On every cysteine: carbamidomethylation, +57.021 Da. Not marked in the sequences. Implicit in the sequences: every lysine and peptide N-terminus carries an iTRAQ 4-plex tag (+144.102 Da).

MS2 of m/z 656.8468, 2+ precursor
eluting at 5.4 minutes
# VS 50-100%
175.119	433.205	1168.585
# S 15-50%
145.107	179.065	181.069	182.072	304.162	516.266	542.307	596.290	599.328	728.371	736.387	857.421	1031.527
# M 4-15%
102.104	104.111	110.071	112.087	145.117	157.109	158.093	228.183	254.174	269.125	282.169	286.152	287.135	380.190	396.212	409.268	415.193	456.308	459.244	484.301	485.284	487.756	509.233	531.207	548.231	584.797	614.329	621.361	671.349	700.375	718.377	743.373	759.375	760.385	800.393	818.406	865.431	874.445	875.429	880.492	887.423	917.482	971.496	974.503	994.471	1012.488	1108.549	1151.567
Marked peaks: 175.119: y1+ +R; 304.162: y2+ +E; 433.205: y3+ +E; 548.231: y4+ +D; 917.482: y6+ +PK; 459.244: y6++; 974.503: y7+ +G; 487.756: y7++; 1031.527: y8+ +G; 516.266: y8++; 282.169: b1+ +H; 396.212: b3+ +GG; 880.492: b6+ +PKD; 157.109: y1-H2O+; 158.093: y1-NH3+; 286.152: y2-H2O+; 287.135: y2-NH3+; 415.193: y3-H2O+; 531.207: y4-NH3+; 254.174: a1+; 484.301: internal GGPK; 485.284: internal PKD; 542.307: internal GPKD; 614.329: internal PKDE; 743.373: internal PKDEE; 110.071: imm H; 112.087: imm R-NH3; 145.107: tag ion
Peptide matches:
- HGGPKDEER (0.99)
Mods: only the fixed ones; Molecular formula: C49[13C]6H89N17[15N]2O18; Calculated monoisotopic mass: 1311.6775 Da; Precursor mass error: +1.2 ppm; Explained intensity: 50%; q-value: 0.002; Protein match: Superoxide dismutase [Cu-Zn] (SOD1, P00441); Species: Homo sapiens; Observed mass: 1311.679 Da

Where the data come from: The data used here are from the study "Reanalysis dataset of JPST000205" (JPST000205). The sample was prepared from Homo sapiens. The sample: strain: HCT116; material: cells; health: colorectal cancer; itraq mix: metastatic clone (116, 117) vs non-metastatic parent clone (114, 115). Proteins were proteolysed with trypsin. Source instrument: LTQ Orbitrap Velos.